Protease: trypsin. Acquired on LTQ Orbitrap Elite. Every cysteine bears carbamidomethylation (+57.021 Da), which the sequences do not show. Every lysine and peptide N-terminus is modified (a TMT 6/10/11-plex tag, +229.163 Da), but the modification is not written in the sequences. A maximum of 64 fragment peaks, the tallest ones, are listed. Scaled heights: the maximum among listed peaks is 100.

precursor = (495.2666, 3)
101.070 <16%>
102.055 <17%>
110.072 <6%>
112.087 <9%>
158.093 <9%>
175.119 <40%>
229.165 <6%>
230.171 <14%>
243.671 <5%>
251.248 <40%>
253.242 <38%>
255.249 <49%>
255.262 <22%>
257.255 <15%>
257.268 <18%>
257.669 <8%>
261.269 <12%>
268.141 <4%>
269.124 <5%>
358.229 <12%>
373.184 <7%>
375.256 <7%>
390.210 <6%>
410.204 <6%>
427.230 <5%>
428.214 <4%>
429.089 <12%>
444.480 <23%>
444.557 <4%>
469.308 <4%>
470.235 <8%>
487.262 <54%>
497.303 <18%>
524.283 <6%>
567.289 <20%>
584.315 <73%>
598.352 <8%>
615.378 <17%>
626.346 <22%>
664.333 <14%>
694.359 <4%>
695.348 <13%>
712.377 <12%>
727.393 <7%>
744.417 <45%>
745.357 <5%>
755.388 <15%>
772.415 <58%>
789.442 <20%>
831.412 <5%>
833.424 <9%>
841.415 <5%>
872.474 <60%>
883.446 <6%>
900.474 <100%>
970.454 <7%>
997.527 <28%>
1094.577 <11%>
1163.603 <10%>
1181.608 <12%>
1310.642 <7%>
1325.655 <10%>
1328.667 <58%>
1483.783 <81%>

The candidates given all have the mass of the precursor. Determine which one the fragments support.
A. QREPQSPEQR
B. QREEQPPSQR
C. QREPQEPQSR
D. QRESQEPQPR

(B)
Matched b and y ions per candidate: 6 for A, 14 for B, 9 for C and 5 for D.

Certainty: 0.99
Interpreted peaks: {"b5": 900.474, "parent": 1483.783, "y5": 584.315, "a5": 872.474, "b4": 772.415, "y4": 487.262, "a4": 744.417, "y1": 175.119, "b6": 997.527, "b3-NH3": 626.346, "y5-NH3": 567.289, "b2-NH3": 497.303, "a3": 615.378, "imm E": 102.055, "imm Q": 101.070, "b4-NH3": 755.388, "intact tag": 230.171, "y6-NH3": 695.348, "b8": 1181.608, "y6": 712.377, "b1": 358.229, "b7": 1094.577, "b8-H2O": 1163.603, "imm R-NH3": 112.087, "y1-NH3": 158.093, "b2²⁺": 257.669, "y4-NH3": 470.235, "y3-NH3": 373.184, "y8": 970.454, "b5-NH3": 883.446, "internal-QPPS": 410.204, "y3": 390.210, "y7": 841.415, "y6-H2O": 694.359}